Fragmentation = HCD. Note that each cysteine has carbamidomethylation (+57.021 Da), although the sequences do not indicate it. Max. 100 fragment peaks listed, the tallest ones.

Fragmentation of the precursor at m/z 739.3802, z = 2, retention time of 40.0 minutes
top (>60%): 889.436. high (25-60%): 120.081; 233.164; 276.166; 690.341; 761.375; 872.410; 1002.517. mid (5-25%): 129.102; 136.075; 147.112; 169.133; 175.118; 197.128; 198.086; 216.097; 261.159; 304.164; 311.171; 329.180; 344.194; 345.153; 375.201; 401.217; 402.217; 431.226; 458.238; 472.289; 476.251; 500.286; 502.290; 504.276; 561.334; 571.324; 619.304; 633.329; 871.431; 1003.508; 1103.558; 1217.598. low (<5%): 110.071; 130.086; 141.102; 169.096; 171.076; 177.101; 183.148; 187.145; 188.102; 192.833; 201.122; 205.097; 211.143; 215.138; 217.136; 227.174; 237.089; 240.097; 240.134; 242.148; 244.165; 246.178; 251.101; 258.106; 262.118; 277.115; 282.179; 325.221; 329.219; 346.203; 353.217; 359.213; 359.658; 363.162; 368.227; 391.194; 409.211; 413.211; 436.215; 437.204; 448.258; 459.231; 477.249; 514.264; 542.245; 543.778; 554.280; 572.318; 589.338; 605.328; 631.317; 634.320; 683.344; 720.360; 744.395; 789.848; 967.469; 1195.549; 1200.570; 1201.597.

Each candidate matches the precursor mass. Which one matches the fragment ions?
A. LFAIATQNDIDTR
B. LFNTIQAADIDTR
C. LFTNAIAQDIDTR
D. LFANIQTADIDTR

Option B. Count of matched b and y ions: 7 for A, 15 for B, 9 for C and 8 for D.

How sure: probable
Identified fragments: 120.081: immonium F; 175.118: y1; 187.145: int. TI-28; 188.102: int. NT-28; 197.128: int. TI-18; 198.086: int. NT-18; 215.138: int. TI; 216.097: int. NT; 233.164: a2; 242.148: int. IQ; 258.106: int. AAD; 261.159: b2; 262.118: int. FN; 276.166: y2; 311.171: int. NTI-18; 329.180: int. NTI; 345.153: int. FNT-18; 363.162: int. FNT; 375.201: b3; 391.194: y3; 436.215: y8-18^2+; 458.238: b4-18; 476.251: b4; 504.276: y4; 543.778: y10-17^2+; 561.334: a5; 571.324: b5-18; 589.338: b5; 619.304: y5; 690.341: y6; 761.375: y7; 871.431: y8-18; 872.410: y8-17; 889.436: y8; 1002.517: y9; 1103.558: y10; 1200.570: y11-17; 1217.598: y11